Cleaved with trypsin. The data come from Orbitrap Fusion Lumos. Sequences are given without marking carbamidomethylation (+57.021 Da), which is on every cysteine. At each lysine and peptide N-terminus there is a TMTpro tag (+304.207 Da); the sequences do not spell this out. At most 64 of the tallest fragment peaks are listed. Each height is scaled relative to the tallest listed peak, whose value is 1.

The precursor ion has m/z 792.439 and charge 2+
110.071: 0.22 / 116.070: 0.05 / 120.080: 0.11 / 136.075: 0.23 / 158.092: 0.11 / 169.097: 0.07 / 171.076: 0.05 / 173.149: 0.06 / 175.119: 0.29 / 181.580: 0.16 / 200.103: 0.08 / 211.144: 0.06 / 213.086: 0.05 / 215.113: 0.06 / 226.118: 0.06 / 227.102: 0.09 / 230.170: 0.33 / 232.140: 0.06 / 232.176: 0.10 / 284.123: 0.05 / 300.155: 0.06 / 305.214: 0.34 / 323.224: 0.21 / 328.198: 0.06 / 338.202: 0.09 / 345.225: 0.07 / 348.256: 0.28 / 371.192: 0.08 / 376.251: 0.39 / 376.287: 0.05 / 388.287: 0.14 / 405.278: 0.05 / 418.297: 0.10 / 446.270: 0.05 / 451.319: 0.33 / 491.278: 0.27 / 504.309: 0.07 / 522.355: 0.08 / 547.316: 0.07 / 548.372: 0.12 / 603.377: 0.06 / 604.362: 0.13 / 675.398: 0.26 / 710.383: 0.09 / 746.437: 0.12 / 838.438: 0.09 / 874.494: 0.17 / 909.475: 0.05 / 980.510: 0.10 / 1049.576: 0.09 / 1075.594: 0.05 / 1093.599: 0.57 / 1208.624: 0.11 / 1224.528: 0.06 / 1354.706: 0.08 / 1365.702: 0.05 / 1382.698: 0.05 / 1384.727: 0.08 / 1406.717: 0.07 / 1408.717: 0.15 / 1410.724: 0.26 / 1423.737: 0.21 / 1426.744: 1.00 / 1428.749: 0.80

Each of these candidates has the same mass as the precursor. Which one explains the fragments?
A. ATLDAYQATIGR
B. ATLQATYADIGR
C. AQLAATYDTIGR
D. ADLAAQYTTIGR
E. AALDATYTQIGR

Chosen: D (ADLAAQYTTIGR). Matched b and y ions by option: 6 for A, 5 for B, 7 for C, 17 for D and 9 for E.

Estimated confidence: very high
Fragment ions: 1093.60 = y10, 376.25 = b1, 305.21 = cleaved tag, 175.12 = y1, 348.26 = a1, 491.28 = b2, 675.40 = b4, 136.08 = imm. Y, 874.49 = b6, 604.36 = b3, 746.44 = b5, 1208.62 = y11, 158.09 = y1-NH3, 980.51 = y9, 710.38 = y6, 838.44 = y7, 371.19 = DLAA internal, 547.32 = y5, 345.23 = y3, 232.14 = y2, 328.20 = y3-NH3, 300.16 = DLA internal, 215.11 = y2-NH3, 909.48 = y8, 1075.59 = y10-H2O, 446.27 = y4